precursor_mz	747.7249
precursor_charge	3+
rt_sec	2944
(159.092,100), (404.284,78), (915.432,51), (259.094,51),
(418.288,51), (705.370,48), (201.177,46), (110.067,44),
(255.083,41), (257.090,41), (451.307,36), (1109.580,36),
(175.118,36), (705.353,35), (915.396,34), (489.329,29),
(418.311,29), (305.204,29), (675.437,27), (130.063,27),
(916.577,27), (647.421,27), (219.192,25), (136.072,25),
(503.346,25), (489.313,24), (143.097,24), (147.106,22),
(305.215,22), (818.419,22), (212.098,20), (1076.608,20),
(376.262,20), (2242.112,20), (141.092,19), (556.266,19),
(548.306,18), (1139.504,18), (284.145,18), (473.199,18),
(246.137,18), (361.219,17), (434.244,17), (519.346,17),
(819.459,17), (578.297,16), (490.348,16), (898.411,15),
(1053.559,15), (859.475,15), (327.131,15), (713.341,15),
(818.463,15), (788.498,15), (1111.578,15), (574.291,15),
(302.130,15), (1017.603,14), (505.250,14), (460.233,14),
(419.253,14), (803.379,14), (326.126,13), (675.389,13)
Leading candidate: (+304.21)-IAWIQWSHPNMPWDR (good)
Elemental formula: C98[13C]7H149N28[15N]O24S | Matched intensity: 18% | Backbone bonds with an ion: 5 of 14 | Precursor neutral mass: 2240.153 Da
Matched peaks:
- immonium W, 159.092
- y1, 175.118
- cleaved tag, 305.215
- b2, 489.329
- a3, 647.421
- b4, 788.498
- y7, 915.432
- y9, 1139.504

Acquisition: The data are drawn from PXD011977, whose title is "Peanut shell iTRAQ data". The material is from Arachis hypogaea. Proteolysis was carried out with trypsin. Mass spectrometer: TripleTOF 5600.